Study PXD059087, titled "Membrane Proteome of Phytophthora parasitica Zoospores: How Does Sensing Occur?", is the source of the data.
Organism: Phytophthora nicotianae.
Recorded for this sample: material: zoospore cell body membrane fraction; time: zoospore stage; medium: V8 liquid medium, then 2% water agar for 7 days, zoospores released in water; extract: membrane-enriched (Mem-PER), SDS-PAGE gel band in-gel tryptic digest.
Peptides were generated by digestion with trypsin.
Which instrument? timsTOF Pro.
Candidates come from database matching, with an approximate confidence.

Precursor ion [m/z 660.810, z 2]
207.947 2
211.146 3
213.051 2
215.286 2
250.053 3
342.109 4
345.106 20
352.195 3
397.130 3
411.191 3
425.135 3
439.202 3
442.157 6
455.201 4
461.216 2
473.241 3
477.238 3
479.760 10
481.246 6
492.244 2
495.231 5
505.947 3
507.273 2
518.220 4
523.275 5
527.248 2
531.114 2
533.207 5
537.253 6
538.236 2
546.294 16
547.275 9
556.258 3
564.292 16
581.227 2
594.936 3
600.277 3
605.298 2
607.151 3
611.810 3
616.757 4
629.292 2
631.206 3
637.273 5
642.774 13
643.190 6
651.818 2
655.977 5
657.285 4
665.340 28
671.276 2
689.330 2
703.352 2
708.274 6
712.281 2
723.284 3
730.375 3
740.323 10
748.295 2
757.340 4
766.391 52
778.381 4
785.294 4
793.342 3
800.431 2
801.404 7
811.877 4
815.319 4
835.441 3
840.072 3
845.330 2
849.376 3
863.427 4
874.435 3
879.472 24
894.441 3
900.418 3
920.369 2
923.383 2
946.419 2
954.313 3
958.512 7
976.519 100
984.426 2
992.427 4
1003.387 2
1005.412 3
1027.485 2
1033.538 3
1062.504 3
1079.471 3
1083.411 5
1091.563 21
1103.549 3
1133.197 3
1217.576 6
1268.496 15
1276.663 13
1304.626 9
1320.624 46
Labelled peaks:
  507.273 y4+
  564.292 y5+ +G
  665.340 y6+ +T
  766.391 y7+ +T
  879.472 y8+ +L
  976.519 y9+ +P
  1091.563 y10+ +D
  345.106 b3+ +NDD
  442.157 b4+ +P
  757.340 b7+ +LTT
  958.512 y9-H2O+
  479.760 y9-H2O++
  213.051 b2-NH3+
  425.135 b4-NH3+
  740.323 b7-NH3+
  651.818 precursor-H2O++
  1320.624 precursor+
  211.146 internal PL
Proposed peptide: NDDPLTTGQGFR
ID confidence: firm, 99%
Mods: none
Molecular formula: C55H85N17O21
Measured neutral mass: 1319.605 Da
Stretches of unproven order: N1-D2, Q9-R12